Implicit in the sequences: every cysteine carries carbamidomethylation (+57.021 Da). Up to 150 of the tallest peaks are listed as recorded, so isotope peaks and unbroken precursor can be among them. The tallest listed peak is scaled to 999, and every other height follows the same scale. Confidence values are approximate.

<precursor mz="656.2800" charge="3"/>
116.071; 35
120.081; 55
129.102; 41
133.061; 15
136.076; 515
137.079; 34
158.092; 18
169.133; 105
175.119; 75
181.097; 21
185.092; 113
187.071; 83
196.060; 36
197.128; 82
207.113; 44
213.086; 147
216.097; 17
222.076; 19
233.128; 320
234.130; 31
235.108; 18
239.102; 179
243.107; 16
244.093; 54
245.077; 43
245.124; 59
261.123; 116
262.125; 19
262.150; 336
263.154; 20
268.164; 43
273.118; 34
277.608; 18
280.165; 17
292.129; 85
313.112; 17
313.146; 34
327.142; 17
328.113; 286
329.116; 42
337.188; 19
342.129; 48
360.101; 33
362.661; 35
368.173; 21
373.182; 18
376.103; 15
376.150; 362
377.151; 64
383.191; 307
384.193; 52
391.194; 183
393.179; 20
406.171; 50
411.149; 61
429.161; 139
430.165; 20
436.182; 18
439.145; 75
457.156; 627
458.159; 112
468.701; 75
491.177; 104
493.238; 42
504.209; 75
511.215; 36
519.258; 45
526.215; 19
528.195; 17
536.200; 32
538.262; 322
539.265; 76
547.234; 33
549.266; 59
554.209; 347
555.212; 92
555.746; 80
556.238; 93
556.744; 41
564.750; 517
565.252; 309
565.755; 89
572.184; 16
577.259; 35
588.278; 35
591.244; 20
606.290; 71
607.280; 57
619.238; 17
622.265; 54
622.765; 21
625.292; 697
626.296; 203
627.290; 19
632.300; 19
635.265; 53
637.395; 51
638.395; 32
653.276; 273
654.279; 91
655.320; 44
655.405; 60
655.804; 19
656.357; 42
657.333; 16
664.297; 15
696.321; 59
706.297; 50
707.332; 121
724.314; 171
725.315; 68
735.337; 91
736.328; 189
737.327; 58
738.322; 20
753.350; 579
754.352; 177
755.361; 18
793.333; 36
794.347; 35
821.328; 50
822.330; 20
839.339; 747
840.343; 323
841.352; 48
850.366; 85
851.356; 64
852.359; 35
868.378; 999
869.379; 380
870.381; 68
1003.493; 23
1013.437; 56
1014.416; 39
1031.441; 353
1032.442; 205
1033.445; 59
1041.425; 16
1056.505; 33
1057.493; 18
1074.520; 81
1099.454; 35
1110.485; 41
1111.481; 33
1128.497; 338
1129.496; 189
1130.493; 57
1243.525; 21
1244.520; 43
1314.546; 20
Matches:
1. PDDEPVADPYDQSFESR, high, 99%
PTMs: none; Precursor mass error: -2.4 ppm; Intensity explained: 85%; Bonds covered: 15 of 16; From protein: Mitogen-activated protein kinase 14 (MAPK14, Q16539); Protein positions: 314-330; Order taken from the database: P1-D2
Fragment annotation: [(175.119, "y1"), (262.150, "y2"), (391.194, "y3"), (538.262, "y4"), (625.292, "y5"), (313.146, "y5^2"), (753.350, "y6"), (868.378, "y7"), (1031.441, "y8"), (1128.497, "y9"), (564.750, "y9^2"), (1243.525, "y10"), (622.265, "y10^2"), (1314.546, "y11"), (213.086, "b2"), (328.113, "b3"), (457.156, "b4"), (554.209, "b5"), (653.276, "b6"), (724.314, "b7"), (839.339, "b8"), (1099.454, "b10"), (158.092, "y1-17"), (245.124, "y2-17"), (373.182, "y3-18"), (261.123, "y4-17^2"), (607.280, "y5-18"), (735.337, "y6-18"), (736.328, "y6-17"), (368.173, "y6-18^2"), (850.366, "y7-18"), (851.356, "y7-17"), (1013.437, "y8-18"), (1014.416, "y8-17"), (1110.485, "y9-18"), (555.746, "y9-18^2"), (556.238, "y9-17^2"), (439.145, "b4-18"), (536.200, "b5-18"), (635.265, "b6-18"), (706.297, "b7-18"), (821.328, "b8-18"), (185.092, "a2"), (429.161, "a4"), (526.215, "a5"), (696.321, "a7"), (169.133, "internal-PV-28"), (187.071, "internal-AD"), (197.128, "internal-PV"), (207.113, "internal-SF-28"), (216.097, "internal-QS"), (235.108, "internal-SF"), (244.093, "internal-DQ"), (245.077, "internal-DE"), (268.164, "internal-PVA"), (342.129, "internal-DEP"), (360.101, "internal-DDE"), (376.150, "internal-DPY"), (383.191, "internal-PVAD"), (491.177, "internal-DPYD"), (504.209, "internal-PYDQ"), (591.244, "internal-PYDQS"), (120.081, "immonium F"), (136.076, "immonium Y"), (137.079, "immonium Y M+1"), (263.154, "y2 M+1"), (329.116, "b3 M+1"), (377.151, "internal-DPY M+1"), (384.193, "internal-PVAD M+1"), (430.165, "a4 M+1"), (458.159, "b4 M+1"), (539.265, "y4 M+1"), (555.212, "b5 M+1"), (556.744, "y9-17^2 M+1"), (565.252, "y9^2 M+1"), (565.755, "y9^2 M+2"), (622.765, "y10^2 M+1"), (626.296, "y5 M+1"), (654.279, "b6 M+1"), (725.315, "b7 M+1"), (737.327, "y6-17 M+1"), (754.352, "y6 M+1"), (755.361, "y6 M+2"), (822.330, "b8-18 M+1"), (840.343, "b8 M+1"), (841.352, "b8 M+2"), (852.359, "y7-17 M+1"), (869.379, "y7 M+1"), (870.381, "y7 M+2"), (1032.442, "y8 M+1"), (1033.445, "y8 M+2"), (1111.481, "y9-18 M+1"), (1129.496, "y9 M+1"), (1130.493, "y9 M+2")]

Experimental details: In terms of species, the sample is from Homo sapiens. The peptide ions were fragmented by HCD.